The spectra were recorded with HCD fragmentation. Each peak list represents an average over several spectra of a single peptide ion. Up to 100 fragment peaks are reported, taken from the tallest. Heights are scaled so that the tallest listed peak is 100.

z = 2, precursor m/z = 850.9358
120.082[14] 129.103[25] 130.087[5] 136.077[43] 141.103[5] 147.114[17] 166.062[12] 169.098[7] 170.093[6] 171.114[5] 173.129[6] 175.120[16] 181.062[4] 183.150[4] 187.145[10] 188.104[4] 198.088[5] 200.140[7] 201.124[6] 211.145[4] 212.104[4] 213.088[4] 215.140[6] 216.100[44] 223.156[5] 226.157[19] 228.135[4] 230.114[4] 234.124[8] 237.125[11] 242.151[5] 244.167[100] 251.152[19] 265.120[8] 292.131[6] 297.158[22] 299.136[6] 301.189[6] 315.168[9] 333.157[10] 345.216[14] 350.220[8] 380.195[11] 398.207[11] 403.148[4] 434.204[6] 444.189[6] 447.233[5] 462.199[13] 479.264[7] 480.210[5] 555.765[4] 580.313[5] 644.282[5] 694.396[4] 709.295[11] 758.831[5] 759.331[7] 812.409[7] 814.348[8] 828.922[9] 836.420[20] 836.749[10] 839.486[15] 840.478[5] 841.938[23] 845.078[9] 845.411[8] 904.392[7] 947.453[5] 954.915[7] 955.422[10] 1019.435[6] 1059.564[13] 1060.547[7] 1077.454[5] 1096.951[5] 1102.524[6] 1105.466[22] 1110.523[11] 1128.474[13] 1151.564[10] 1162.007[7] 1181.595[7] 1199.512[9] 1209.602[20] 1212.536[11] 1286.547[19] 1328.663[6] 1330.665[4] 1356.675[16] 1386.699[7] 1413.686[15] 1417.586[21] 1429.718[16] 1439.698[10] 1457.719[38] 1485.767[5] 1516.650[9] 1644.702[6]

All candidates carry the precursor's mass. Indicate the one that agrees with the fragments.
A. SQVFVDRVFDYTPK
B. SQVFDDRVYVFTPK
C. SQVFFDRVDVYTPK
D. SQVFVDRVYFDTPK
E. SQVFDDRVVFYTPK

SQVFDDRVYVFTPK, option B. Matched b and y ions: 9 for A, 13 for B, 9 for C, 9 for D and 10 for E.

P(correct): 99%
Assignments: imm(F) = 120.082, y(1)-H2O = 129.103, y(1)-NH3 = 130.087, imm(Y) = 136.077, y(1) = 147.114, a(2) = 188.104, b(2)-H2O = 198.088, b(2) = 216.100, y(2)-H2O = 226.157, y(2) = 244.167, b(3)-H2O = 297.158, b(3) = 315.168, y(3) = 345.216, b(9) 2+ = 555.765, prec-H2O 2+ = 841.938, b(8) = 947.453, b(9) = 1110.523, a(10) = 1181.595, b(10) = 1209.602, a(11) = 1328.663, b(11) = 1356.675, y(11) = 1386.699, a(12) = 1429.718, b(12)-H2O = 1439.698, b(12) = 1457.719, y(12) = 1485.767